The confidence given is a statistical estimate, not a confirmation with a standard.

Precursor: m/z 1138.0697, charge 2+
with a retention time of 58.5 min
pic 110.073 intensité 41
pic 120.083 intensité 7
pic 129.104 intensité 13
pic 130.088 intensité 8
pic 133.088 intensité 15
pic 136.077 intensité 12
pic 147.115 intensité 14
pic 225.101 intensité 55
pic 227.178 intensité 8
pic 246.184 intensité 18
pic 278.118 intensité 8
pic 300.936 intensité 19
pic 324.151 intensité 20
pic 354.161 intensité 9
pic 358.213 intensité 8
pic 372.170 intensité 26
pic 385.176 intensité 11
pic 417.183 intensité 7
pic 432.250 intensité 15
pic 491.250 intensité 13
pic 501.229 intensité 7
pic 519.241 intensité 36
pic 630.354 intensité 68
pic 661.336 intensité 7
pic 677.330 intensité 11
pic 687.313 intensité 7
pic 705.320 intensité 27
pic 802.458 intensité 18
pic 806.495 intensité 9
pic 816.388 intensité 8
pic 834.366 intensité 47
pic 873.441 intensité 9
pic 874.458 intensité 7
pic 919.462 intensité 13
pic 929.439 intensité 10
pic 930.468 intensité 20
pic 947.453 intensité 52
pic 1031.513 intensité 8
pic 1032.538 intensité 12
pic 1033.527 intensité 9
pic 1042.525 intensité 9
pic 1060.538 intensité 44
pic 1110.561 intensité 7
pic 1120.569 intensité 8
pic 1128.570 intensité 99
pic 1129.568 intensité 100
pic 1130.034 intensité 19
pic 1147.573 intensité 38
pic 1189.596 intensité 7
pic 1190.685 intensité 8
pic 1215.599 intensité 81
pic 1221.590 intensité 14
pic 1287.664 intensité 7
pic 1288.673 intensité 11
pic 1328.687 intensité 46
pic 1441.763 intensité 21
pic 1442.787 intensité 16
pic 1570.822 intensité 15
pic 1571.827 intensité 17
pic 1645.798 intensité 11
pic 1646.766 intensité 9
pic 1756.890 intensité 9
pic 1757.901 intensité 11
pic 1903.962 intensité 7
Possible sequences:
* HSFFWEILSPTGGGEPTGEVK (0.99)
PTMs: none; Formula: C105H151N25O32; Calculated mass: 2274.0957 Da; Intensity explained: 80%; Bond coverage: 15 of 20; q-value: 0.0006; Peptide ends: one end was not made by the enzyme; Residues the ladder does not order: H1-S2, G13-E15, P16-T17, G18-E19
Ion assignments: 147.12 [y1], 246.18 [y2], 432.25 [y4], 630.35 [y6], 873.44 [y9], 930.47 [y10], 1031.51 [y11], 1128.57 [y12], 1215.60 [y13], 1328.69 [y14], 1441.76 [y15], 1570.82 [y16], 1756.89 [y17], 1903.96 [y18], 225.10 [b2], 372.17 [b3], 519.24 [b4], 705.32 [b5], 834.37 [b6], 947.45 [b7], 1060.54 [b8], 1147.57 [b9], 1645.80 [b15], 129.10 [y1-H2O], 130.09 [y1-NH3], 1110.56 [y12-H2O], 354.16 [b3-H2O], 501.23 [b4-H2O], 687.31 [b5-H2O], 929.44 [b7-H2O], 1042.53 [b8-H2O], 1129.57 [b9-H2O], 677.33 [a5], 919.46 [a7], 1032.54 [a8], 227.18 [int IL], 385.18 [int GEPT], 110.07 [imm H], 120.08 [imm F], 1571.83 [y16 13C], 1757.90 [y17 13C]

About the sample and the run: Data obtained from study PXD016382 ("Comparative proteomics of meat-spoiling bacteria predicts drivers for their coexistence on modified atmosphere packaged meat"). The sample: material: bacterial cells; medium: meat simulation medium; time: exponential growth phase. Cleavage enzyme: trypsin. The instrument in this experiment was Q Exactive HF-X; ions were fragmented by HCD.